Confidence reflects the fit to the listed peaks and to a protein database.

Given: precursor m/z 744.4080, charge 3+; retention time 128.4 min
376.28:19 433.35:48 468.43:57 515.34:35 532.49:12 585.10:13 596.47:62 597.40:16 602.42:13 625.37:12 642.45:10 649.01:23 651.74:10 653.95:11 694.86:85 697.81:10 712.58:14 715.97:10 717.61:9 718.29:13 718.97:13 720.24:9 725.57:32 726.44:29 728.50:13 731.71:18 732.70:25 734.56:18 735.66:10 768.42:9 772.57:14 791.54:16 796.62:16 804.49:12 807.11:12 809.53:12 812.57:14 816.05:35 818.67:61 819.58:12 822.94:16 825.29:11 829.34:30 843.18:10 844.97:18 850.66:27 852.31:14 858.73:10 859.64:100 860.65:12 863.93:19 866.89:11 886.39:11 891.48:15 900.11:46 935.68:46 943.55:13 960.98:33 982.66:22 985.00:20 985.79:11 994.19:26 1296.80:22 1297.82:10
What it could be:
1) SLHVFVLGEWQPLEYGK[TMT6plex]: near certain, 99%
Modified residues: a TMT 6/10/11-plex tag on K17 | Chemical formula: C104[13C]4H160N23[15N]O27 | Intensity explained: 38% | Backbone bonds with an ion: 9 of 16 | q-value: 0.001 | Taxon: Mus musculus | Residues the ladder does not order: S1-L7, G8-E9
Annotation:
376.28 19 y1
433.35 48 y2
468.43 57 y6 2+
515.34 35 none
532.49 12 y7 2+
585.10 13 b10 2+
596.47 62 y3
597.40 16 y3 13C
602.42 13 none
625.37 12 y8 2+
642.45 10 none
649.01 23 b11 2+
651.74 10 none
653.95 11 none
694.86 85 none
697.81 10 b12 2+
712.58 14 none
715.97 10 none
717.61 9 none
718.29 13 none
718.97 13 none
720.24 9 none
725.57 32 y4
726.44 29 none
728.50 13 none
731.71 18 none
732.70 25 none
734.56 18 none
735.66 10 none
768.42 9 none
772.57 14 none
791.54 16 none
796.62 16 b7
804.49 12 none
807.11 12 none
809.53 12 b14-H2O 2+
812.57 14 none
816.05 35 none
818.67 61 b14 2+
819.58 12 none
822.94 16 none
825.29 11 none
829.34 30 none
843.18 10 none
844.97 18 none
850.66 27 none
852.31 14 none
858.73 10 none
859.64 100 none
860.65 12 none
863.93 19 none
866.89 11 none
886.39 11 none
891.48 15 none
900.11 46 b15 2+
935.68 46 y6
943.55 13 none
960.98 33 none
982.66 22 b9
985.00 20 none
985.79 11 none
994.19 26 none
1296.80 22 b11
1297.82 10 b11 13C

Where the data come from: The sample material stems from Mus musculus. Experimental condition: strain: RAW 264.7; material: macrophage cells; extract: streptavidin enrichment of probe-crosslinked proteins. Protein digestion was performed with trypsin. Ion dissociation was performed by CID. Fragment masses are of low resolution, good to about 0.5 m/z.